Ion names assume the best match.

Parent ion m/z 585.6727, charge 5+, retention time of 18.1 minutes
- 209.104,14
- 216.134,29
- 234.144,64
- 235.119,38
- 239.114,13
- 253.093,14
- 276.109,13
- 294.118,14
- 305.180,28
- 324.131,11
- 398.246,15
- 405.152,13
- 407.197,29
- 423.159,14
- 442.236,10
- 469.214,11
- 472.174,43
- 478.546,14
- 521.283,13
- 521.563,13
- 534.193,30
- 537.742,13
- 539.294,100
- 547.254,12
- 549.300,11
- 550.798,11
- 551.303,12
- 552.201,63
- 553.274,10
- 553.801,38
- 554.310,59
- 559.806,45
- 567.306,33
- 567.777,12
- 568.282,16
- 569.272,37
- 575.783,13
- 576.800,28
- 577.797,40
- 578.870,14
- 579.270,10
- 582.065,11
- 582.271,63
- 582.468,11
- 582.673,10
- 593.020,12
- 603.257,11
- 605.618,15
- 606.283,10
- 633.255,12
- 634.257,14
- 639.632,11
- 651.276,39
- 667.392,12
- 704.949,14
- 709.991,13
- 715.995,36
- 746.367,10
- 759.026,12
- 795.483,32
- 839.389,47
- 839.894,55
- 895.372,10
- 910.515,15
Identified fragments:
- 234.144: y2 +SK
- 305.180: y3 +A
- 442.236: y4 +H
- 539.294: y5 +P
- 667.392: y6 +K
- 795.483: y7 +K
- 398.246: y7 2+
- 910.515: y8 +D
- 559.806: y10 2+ +AH
- 746.367: y13 2+ +EED
- 839.389: y15 2+ +GE
- 605.618: y16 3+ +H
- 715.995: y19 3+ +TET
- 294.118: b2 +[Acetyl]-HN
- 423.159: b3 +E
- 552.201: b4 +E
- 651.276: b5 +V
- 478.546: b12 3+
- 521.563: b13 3+ +E
- 216.134: y2-H2O
- 521.283: y5-H2O
- 550.798: y10-H2O 2+
- 551.303: y10-NH3 2+
- 276.109: b2-H2O
- 405.152: b3-H2O
- 534.193: b4-H2O
- 633.255: b5-H2O
- 634.257: b5-NH3
- 547.254: b9-NH3 2+
- 895.372: b15-NH3 2+
- 582.065: parent-H2O 5+
- 582.271: parent-NH3 5+
- 209.104: internal AH
- 235.119: internal PH
- 239.114: internal TH
- 253.093: internal HD
- 324.131: internal HGE
- 582.468: parent-NH3 5+ isotope
- 582.673: parent-NH3 5+ 2nd isotope
- 839.894: y15 2+ isotope
Leading candidate: [Acetyl]-HNEEVKTETHGEEEDAHDKKPHASK
How sure: 90%
Modified residues: acetylation on the N-terminus | Elemental formula: C121H186N38O47 | Mass error: -2.1 ppm | Matched intensity: 67% | Bond coverage: 17 of 24 | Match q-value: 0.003 | Order not fixed by the main ion series: H1-N2, T7-T9, G11-E12, E14-D15, A16-H17, S24-K25

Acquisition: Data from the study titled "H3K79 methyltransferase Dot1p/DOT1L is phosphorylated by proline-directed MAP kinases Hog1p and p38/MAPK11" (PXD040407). Material from Saccharomyces cerevisiae was analysed. The study maps sites on the H3K79 methyltransferase Dot1p that are phosphorylated by the MAP kinase Hog1p, using in vitro kinase assays with dead-kinase controls (Hog1p-K52R, Hog1p-D144A) to rule out co-purified kinases. This entry holds one run: Dot1p purified from a yeast hog1 slt2 double-knockout strain. Experimental condition: material: purified Dot1p protein (gel band). Digestion: trypsin. Acquisition instrument: Q Exactive HF.